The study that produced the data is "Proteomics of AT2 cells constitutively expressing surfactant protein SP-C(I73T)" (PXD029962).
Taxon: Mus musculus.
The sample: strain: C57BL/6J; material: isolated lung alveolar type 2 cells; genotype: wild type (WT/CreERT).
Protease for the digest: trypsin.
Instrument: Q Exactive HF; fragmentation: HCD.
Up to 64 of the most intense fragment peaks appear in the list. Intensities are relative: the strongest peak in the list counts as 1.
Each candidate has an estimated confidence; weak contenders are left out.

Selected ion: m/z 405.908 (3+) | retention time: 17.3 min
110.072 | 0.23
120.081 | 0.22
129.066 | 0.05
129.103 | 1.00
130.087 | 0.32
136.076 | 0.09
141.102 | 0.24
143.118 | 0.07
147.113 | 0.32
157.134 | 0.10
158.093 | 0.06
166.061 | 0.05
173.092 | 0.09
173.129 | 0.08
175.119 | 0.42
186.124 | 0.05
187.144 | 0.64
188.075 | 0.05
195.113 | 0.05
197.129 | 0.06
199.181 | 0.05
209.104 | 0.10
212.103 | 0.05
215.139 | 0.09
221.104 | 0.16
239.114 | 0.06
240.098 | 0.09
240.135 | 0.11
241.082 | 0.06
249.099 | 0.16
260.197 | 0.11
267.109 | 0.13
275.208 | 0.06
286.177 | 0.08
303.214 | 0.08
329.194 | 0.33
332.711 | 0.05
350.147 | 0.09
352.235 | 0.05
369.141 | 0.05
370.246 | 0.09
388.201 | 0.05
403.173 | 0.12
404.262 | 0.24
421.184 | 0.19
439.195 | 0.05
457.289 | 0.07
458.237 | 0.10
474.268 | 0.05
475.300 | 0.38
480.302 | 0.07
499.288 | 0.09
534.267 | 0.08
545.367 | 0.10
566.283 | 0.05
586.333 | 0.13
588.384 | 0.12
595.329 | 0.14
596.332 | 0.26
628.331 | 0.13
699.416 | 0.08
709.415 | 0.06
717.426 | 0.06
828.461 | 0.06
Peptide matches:
1. K[Carbamidomethyl]ALEELATKR (prob. 50%)
2. [Carbamidomethyl]-KALEELATKR (prob. 35%)
The fragments leave the site open.
Organism: Mus musculus
Marked peaks, taking the likeliest candidate:
175.119	y1
475.300	y4
404.262	y3
628.331	b5
588.384	y5
240.135	b2-NH3
499.288	b4
370.246	b3
699.416	y6-H2O
303.214	y2
286.177	internal-LAT
457.289	y4-H2O
828.461	y7-H2O
158.093	y1-NH3
717.426	y6
352.235	b3-H2O